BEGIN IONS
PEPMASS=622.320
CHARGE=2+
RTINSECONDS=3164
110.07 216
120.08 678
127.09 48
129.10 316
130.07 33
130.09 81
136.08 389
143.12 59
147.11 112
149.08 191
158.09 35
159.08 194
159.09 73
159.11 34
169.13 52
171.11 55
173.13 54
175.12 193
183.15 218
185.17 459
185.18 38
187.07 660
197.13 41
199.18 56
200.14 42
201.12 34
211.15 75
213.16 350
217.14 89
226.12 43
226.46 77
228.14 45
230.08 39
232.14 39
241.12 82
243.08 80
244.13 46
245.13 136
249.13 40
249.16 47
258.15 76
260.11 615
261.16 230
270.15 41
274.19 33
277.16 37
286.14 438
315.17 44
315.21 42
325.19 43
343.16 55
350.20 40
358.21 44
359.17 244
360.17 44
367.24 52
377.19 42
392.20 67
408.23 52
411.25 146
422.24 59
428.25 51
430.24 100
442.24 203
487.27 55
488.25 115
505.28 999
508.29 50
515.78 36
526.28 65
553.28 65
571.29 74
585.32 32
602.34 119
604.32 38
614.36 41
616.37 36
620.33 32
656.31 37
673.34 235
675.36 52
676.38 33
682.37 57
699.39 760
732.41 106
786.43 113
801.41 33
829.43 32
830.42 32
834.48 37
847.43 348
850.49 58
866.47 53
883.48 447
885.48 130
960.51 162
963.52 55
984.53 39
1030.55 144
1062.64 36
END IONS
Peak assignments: y4 (505.28); y6 (699.39); b2 (260.11); y1-H2O (129.10); b3 (359.17); y7 (885.48); y5 (602.34); y4-NH3 (488.25); y1 (147.11); y1-NH3 (130.09); b2-NH3 (243.08); Imm-W (159.09); y3 (392.20); internal PPINM (553.28); internal PPIN (422.24); y6-NH3 (682.37); y4-H2O (487.27); internal PIN (325.19); y6++ (350.20); y8 (984.53)
Call: MQVWPPINMK
How sure: 0.95
Next best: MQVWPPIMNK, probability 0.05
Calculated monoisotopic mass: 1242.6253 Da
Intensity explained: 31%
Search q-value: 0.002
Residues whose order the peaks leave open: M1-Q2, N8-M9

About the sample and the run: Peptides were produced with trypsin as the protease. These are HCD spectra.